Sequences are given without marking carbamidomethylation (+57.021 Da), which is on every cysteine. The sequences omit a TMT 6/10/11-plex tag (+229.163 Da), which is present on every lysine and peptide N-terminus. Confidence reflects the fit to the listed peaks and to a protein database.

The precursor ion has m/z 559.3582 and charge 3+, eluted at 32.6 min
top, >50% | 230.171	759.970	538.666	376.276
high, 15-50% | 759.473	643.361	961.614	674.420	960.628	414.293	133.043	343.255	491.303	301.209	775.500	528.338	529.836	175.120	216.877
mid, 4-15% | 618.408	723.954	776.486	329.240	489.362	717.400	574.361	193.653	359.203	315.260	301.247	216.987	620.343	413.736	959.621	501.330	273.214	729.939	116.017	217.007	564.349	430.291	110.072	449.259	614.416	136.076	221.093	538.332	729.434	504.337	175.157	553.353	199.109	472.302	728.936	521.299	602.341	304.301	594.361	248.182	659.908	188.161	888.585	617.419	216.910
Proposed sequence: VSIGKDELK
Confidence in the match: 99%
Modifications: only the fixed ones
Elemental formula: C67[13C]12H137N14[15N]3O21
Mass error: +2.3 ppm
Explained intensity: 27%
Bonds covered: 5 of 8
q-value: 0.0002
Protein match: Negative elongation factor complex member C/D (Nelfcd, A0A8I6B5Y3)
Protein positions: 377-385
Taxon: Rattus norvegicus
Observed mass: 1675.053 Da
Order taken from the database: S2-I3, G4-D6
Assignments:
| m/z | ion |
|---|---|
| 376.276 | y1 |
| 489.362 | y2 |
| 618.408 | y3 |
| 574.361 | y6++ |
| 674.420 | y8++ |
| 329.240 | b1 |
| 529.836 | b6++ |
| 594.361 | b7++ |
| 301.247 | a1 |
| 553.353 | precursor-H2O+++ |
| 230.171 | cleaved tag |

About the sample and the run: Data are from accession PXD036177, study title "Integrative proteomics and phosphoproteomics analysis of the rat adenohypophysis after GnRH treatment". The sample was sourced from Rattus norvegicus. Experimental condition: material: adenohypophysis; multiplexed conditions: negative control and GnRH (gonadorelin) treated. The digestion used trypsin. Spectra were acquired by HCD fragmentation; the instrument was Q Exactive HF.